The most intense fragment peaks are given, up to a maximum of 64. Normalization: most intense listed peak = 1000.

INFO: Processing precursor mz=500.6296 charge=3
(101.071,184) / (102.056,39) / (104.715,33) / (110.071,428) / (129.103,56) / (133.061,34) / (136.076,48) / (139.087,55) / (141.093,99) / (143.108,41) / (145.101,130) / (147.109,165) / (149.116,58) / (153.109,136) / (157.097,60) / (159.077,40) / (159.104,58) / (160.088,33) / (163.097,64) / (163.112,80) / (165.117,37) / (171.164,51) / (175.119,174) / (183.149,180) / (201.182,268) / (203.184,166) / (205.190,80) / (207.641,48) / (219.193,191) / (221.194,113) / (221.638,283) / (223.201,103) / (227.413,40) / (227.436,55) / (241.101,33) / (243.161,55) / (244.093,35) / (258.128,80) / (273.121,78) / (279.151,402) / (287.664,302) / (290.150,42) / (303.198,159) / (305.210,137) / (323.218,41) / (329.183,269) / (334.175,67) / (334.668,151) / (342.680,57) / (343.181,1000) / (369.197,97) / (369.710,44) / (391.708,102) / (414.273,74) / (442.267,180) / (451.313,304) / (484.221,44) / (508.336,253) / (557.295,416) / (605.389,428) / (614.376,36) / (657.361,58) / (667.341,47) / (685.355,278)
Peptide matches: {"(itraq8)-HDQPLPGK(itraq8)": 0.99}
Modified residues: an iTRAQ 8-plex tag on the N-terminus and an iTRAQ 8-plex tag on K8; Formula: C53[13C]14H110N18[15N]2O18; Monoisotopic mass: 1498.8717 Da; Bonds covered: 7 of 7; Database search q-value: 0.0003; From protein: Anoctamin (ANO1, A0A452G160); Species: Capra hircus; Neutral mass: 1498.867 Da; Order not shown by the fragments: none
Peaks accounted for:
| m/z | ion |
|---|---|
| 101.071 | imm. Q |
| 110.071 | imm. H |
| 221.638 | b1++ |
| 244.093 | int(DQ) |
| 279.151 | b2++ |
| 303.198 | y3++ |
| 305.210 | whole tag |
| 334.175 | b3-H2O++ |
| 334.668 | b3-NH3++ |
| 343.181 | b3++ |
| 391.708 | b4++ |
| 414.273 | a1 |
| 442.267 | b1 |
| 451.313 | y1 |
| 508.336 | y2 |
| 557.295 | b2 |
| 605.389 | y3 |
| 657.361 | a3 |
| 667.341 | b3-H2O |
| 685.355 | b3 |

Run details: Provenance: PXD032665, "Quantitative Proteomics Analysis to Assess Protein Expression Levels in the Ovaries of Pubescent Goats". Derived from Capra hircus. Conditions of this sample: strain: Anhui white goat; material: ovary; itraq mix: prepubertal and pubertal ovaries. Enzyme: trypsin. Instrument = Q Exactive HF.